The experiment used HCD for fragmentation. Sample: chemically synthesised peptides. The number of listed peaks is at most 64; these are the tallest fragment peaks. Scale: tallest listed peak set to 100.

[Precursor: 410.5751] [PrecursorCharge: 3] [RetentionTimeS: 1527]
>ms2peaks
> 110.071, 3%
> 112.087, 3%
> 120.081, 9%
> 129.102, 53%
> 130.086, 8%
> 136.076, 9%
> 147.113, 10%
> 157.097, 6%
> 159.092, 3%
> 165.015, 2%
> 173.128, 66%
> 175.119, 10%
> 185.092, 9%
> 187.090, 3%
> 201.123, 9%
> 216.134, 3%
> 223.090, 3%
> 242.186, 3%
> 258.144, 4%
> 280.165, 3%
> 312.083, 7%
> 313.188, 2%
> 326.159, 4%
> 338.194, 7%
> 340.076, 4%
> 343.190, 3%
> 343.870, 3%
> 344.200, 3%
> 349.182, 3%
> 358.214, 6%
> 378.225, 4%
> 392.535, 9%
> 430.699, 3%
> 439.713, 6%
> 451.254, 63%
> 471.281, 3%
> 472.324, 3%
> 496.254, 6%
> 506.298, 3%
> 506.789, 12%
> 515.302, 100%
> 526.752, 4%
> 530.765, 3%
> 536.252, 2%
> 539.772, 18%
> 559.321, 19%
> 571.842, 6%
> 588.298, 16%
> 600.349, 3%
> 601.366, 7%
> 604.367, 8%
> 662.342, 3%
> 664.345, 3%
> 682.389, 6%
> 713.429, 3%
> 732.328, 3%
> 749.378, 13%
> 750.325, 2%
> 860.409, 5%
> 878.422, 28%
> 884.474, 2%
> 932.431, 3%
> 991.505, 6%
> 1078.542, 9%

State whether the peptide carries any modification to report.
No, none to report.

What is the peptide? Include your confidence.
SLKWRPLSSR (confidence 99%)

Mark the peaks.
112.087 (imm(R-17)), 159.092 (imm(W)), 173.128 (a2), 175.119 (y1), 201.123 (b2), 242.186 (int(LK)), 280.165 (y5(2+)), 343.190 (int(WR)), 343.870 (y8(3+)), 349.182 (y3), 358.214 (y6(2+)), 451.254 (y7(2+)), 471.281 (int(KWR)), 506.298 (y8-18(2+)), 506.789 (y8-17(2+)), 515.302 (b4), 559.321 (y5), 571.842 (y9(2+)), 884.474 (y7-17)